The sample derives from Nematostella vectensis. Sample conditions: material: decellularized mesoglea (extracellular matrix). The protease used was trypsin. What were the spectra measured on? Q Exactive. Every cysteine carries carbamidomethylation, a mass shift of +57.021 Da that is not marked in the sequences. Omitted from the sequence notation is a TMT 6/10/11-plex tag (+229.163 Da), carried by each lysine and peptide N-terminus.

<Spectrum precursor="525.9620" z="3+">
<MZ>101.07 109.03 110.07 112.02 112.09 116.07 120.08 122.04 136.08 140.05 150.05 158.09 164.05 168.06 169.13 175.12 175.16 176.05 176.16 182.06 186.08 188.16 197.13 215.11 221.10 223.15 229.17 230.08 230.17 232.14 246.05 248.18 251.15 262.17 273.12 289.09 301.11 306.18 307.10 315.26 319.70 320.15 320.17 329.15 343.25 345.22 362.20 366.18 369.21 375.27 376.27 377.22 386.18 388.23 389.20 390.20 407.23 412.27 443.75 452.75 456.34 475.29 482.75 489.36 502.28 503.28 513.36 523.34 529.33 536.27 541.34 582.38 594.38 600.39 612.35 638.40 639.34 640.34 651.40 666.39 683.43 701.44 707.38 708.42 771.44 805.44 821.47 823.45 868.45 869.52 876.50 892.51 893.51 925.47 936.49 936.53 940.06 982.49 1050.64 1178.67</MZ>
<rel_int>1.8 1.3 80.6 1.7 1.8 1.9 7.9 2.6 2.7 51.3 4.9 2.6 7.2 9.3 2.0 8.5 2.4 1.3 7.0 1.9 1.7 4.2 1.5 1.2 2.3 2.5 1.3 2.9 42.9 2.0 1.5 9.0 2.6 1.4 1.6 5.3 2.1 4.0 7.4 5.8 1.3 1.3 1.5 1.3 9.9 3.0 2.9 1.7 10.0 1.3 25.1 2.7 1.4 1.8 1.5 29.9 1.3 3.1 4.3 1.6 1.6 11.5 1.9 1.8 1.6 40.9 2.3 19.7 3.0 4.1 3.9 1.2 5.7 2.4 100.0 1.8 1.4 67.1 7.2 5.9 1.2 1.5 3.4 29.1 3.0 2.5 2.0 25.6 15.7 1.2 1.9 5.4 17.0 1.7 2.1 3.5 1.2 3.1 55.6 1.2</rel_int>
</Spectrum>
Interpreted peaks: 612.35: a3 | 110.07: immonium H | 640.34: b3 | 230.17: cleaved tag | 503.28: b2 | 390.20: b1 | 708.42: y5 | 823.45: y6 | 376.27: y1 | 523.34: y2 | 868.45: b5 | 475.29: a2 | 120.08: immonium F | 651.40: y4 | 594.38: y3 | 936.53: y7 | 982.49: b7 | 230.08: int. N[Deamidated]GG | 362.20: a1 | 377.22: b4++ | 251.15: int. LH | 223.15: int. LH-CO | 301.11: int. N[Deamidated]GGA | 482.75: b7-H2O++ | 925.47: b6 | 366.18: int. HIN[Deamidated] | 262.17: y2++
Peptide call: CLHIN[Deamidated]GGAFK, 99%
PTMs: deamidation on N5 | Chemical formula: C65[13C]8H116N16[15N]2O18S | Error: -0.2 ppm | Intensity explained: 62% | Protein: Uncharacterized protein (NEMVEDRAFT_v1g198667, A7RL30) | Location: 1316-1325 | Taxon: Nematostella vectensis